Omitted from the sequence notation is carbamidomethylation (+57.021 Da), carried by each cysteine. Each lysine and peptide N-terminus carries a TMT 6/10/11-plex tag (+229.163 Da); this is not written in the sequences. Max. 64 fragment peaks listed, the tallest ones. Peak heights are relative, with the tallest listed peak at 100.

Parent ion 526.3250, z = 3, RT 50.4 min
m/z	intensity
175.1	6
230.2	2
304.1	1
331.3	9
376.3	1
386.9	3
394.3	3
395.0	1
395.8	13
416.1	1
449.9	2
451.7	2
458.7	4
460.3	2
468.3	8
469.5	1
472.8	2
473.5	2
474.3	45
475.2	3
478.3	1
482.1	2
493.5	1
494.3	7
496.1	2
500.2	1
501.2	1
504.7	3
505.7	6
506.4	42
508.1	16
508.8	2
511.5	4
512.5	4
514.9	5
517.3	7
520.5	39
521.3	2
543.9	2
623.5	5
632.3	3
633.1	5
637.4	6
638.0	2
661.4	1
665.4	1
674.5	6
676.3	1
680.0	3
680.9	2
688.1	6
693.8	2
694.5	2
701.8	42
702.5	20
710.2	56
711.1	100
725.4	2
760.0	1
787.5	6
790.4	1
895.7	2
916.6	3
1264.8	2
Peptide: KAEEKER (fairly confident)
Elemental formula: C60[13C]12H124N15[15N]3O20
Bond coverage: 5 of 6
Ion assignments:
175.1	6	y1
230.2	2	unassigned
304.1	1	unassigned
331.3	9	y3 2+ or y6 3+
376.3	1	unassigned
386.9	3	unassigned
394.3	3	b3 2+
395.0	1	unassigned
395.8	13	y4 2+
416.1	1	unassigned
449.9	2	b4-H2O 2+
451.7	2	unassigned
458.7	4	b4 2+
460.3	2	unassigned
468.3	8	unassigned
469.5	1	unassigned
472.8	2	unassigned
473.5	2	unassigned
474.3	45	unassigned
475.2	3	unassigned
478.3	1	unassigned
482.1	2	unassigned
493.5	1	unassigned
494.3	7	unassigned
496.1	2	y6 2+
500.2	1	unassigned
501.2	1	unassigned
504.7	3	unassigned
505.7	6	unassigned
506.4	42	unassigned
508.1	16	unassigned
508.8	2	unassigned
511.5	4	unassigned
512.5	4	unassigned
514.9	5	unassigned
517.3	7	unassigned
520.5	39	p-H2O 3+
521.3	2	unassigned
543.9	2	unassigned
623.5	5	unassigned
632.3	3	unassigned
633.1	5	unassigned
637.4	6	b5 2+
638.0	2	unassigned
661.4	1	unassigned
665.4	1	unassigned
674.5	6	unassigned
676.3	1	unassigned
680.0	3	unassigned
680.9	2	unassigned
688.1	6	unassigned
693.8	2	unassigned
694.5	2	unassigned
701.8	42	b6 2+
702.5	20	unassigned
710.2	56	unassigned
711.1	100	unassigned
725.4	2	unassigned
760.0	1	unassigned
787.5	6	b3
790.4	1	unassigned
895.7	2	unassigned
916.6	3	b4
1264.8	2	unassigned

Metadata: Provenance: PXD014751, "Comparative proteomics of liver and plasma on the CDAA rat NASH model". The biological material was derived from Rattus norvegicus. Experimental condition: strain: Han Wistar (RjHan:WI); time: 12 weeks on diet; diet: CDAA and CSAA animals mixed in one TMT plex. The digest was prepared with trypsin. Spectra were acquired by CID fragmentation; the instrument was Orbitrap Fusion Lumos. Expect fragment mass errors of up to 0.5 m/z.